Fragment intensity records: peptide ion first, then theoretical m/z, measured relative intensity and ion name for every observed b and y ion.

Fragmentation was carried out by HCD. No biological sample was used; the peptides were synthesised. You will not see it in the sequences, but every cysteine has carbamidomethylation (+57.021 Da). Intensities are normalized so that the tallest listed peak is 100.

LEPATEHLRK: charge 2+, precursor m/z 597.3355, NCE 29
m/z 147.113 intensiteit 4 (y1)
m/z 243.134 intensiteit 10 (b2)
m/z 392.227 intensiteit 3 (y6++)
m/z 427.746 intensiteit 3 (y7++)
m/z 476.272 intensiteit 100 (y8++)
m/z 540.793 intensiteit 3 (y9++)
m/z 553.357 intensiteit 3 (y4)
m/z 682.399 intensiteit 3 (y5)
m/z 783.447 intensiteit 5 (y6)
m/z 854.484 intensiteit 3 (y7)
m/z 951.537 intensiteit 25 (y8)

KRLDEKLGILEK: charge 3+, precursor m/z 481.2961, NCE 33
m/z 147.113 intensiteit 44 (y1)
m/z 257.161 intensiteit 4 (b4++)
m/z 276.155 intensiteit 20 (y2)
m/z 285.203 intensiteit 6 (b2)
m/z 385.730 intensiteit 31 (b6++)
m/z 389.239 intensiteit 24 (y3)
m/z 398.287 intensiteit 3 (b3)
m/z 400.766 intensiteit 6 (y7++)
m/z 442.272 intensiteit 37 (b7++)
m/z 465.287 intensiteit 9 (y8++)
m/z 470.782 intensiteit 12 (b8++)
m/z 502.324 intensiteit 8 (y4)
m/z 513.314 intensiteit 100 (b4)
m/z 527.324 intensiteit 20 (b9++)
m/z 559.345 intensiteit 73 (y5)
m/z 583.866 intensiteit 7 (b10++)
m/z 642.357 intensiteit 40 (b5)
m/z 648.388 intensiteit 9 (b11++)
m/z 657.393 intensiteit 6 (y11++)
m/z 672.429 intensiteit 55 (y6)
m/z 770.452 intensiteit 33 (b6)
m/z 940.557 intensiteit 5 (b8)
m/z 1053.641 intensiteit 4 (b9)

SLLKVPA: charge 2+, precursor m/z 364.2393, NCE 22
m/z 187.108 intensiteit 72 (y2)
m/z 201.123 intensiteit 55 (b2)
m/z 264.181 intensiteit 3 (y5++)
m/z 286.176 intensiteit 30 (y3)
m/z 314.207 intensiteit 4 (b3)
m/z 319.715 intensiteit 3 (b6++)
m/z 320.723 intensiteit 9 (y6++)
m/z 414.271 intensiteit 17 (y4)
m/z 442.302 intensiteit 6 (b4)
m/z 527.355 intensiteit 100 (y5)
m/z 541.371 intensiteit 28 (b5)
m/z 640.439 intensiteit 2 (y6)

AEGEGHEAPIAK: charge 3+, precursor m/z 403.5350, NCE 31
m/z 147.113 intensiteit 71 (y1)
m/z 201.087 intensiteit 43 (b2)
m/z 218.150 intensiteit 61 (y2)
m/z 383.216 intensiteit 17 (y7++)
m/z 411.727 intensiteit 40 (y8++)
m/z 428.287 intensiteit 23 (y4)
m/z 499.324 intensiteit 19 (y5)
m/z 504.759 intensiteit 100 (y10++)
m/z 569.280 intensiteit 29 (y11++)
m/z 581.231 intensiteit 21 (b6)
m/z 628.366 intensiteit 28 (y6)

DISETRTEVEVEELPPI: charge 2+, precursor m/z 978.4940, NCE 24
m/z 229.118 intensiteit 2 (b2)
m/z 229.155 intensiteit 6 (y2)
m/z 326.207 intensiteit 100 (y3)
m/z 439.292 intensiteit 2 (y4)
m/z 580.775 intensiteit 1 (b10++)
m/z 694.831 intensiteit 4 (b12++)
m/z 759.352 intensiteit 6 (b13++)
m/z 815.894 intensiteit 1 (b14++)
m/z 864.420 intensiteit 2 (b15++)
m/z 864.439 intensiteit 2 (y15++)
m/z 1031.500 intensiteit 4 (b9)
m/z 1160.543 intensiteit 3 (b10)
m/z 1259.611 intensiteit 3 (b11)
m/z 1630.781 intensiteit 9 (b14)

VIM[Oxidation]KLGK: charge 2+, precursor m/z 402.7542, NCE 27
m/z 147.113 intensiteit 18 (y1)
m/z 204.134 intensiteit 10 (y2)
m/z 213.160 intensiteit 31 (b2)
m/z 296.678 intensiteit 6 (y5++)
m/z 317.218 intensiteit 12 (y3)
m/z 353.220 intensiteit 49 (y6++)
m/z 360.195 intensiteit 5 (b3)
m/z 445.313 intensiteit 14 (y4)
m/z 592.349 intensiteit 100 (y5)
m/z 601.374 intensiteit 2 (b5)
m/z 705.433 intensiteit 40 (y6)

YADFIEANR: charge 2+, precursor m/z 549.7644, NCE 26
m/z 175.119 intensiteit 3 (y1)
m/z 235.108 intensiteit 42 (b2)
m/z 289.162 intensiteit 3 (y2)
m/z 301.666 intensiteit 1 (y5++)
m/z 350.135 intensiteit 38 (b3)
m/z 360.199 intensiteit 15 (y3)
m/z 375.201 intensiteit 1 (y6++)
m/z 432.714 intensiteit 1 (y7++)
m/z 468.233 intensiteit 1 (y8++)
m/z 489.242 intensiteit 53 (y4)
m/z 497.203 intensiteit 10 (b4)
m/z 602.326 intensiteit 50 (y5)
m/z 610.287 intensiteit 4 (b5)
m/z 739.330 intensiteit 1 (b6)
m/z 749.394 intensiteit 35 (y6)
m/z 864.421 intensiteit 100 (y7)
m/z 935.458 intensiteit 26 (y8)

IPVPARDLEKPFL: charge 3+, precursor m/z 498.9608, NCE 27
m/z 132.102 intensiteit 1 (y1)
m/z 211.144 intensiteit 6 (b2)
m/z 279.170 intensiteit 1 (y2)
m/z 310.213 intensiteit 2 (b3)
m/z 375.219 intensiteit 1 (b7++)
m/z 376.223 intensiteit 9 (y3)
m/z 496.282 intensiteit 1 (b9++)
m/z 504.318 intensiteit 1 (y4)
m/z 544.809 intensiteit 1 (y9++)
m/z 560.330 intensiteit 1 (b10++)
m/z 593.335 intensiteit 100 (y10++)
m/z 608.856 intensiteit 1 (b11++)
m/z 633.361 intensiteit 1 (y5)
m/z 642.869 intensiteit 21 (y11++)
m/z 691.396 intensiteit 64 (y12++)
m/z 746.445 intensiteit 1 (y6)
m/z 749.430 intensiteit 1 (b7)
m/z 861.472 intensiteit 1 (y7)
m/z 1185.663 intensiteit 3 (y10)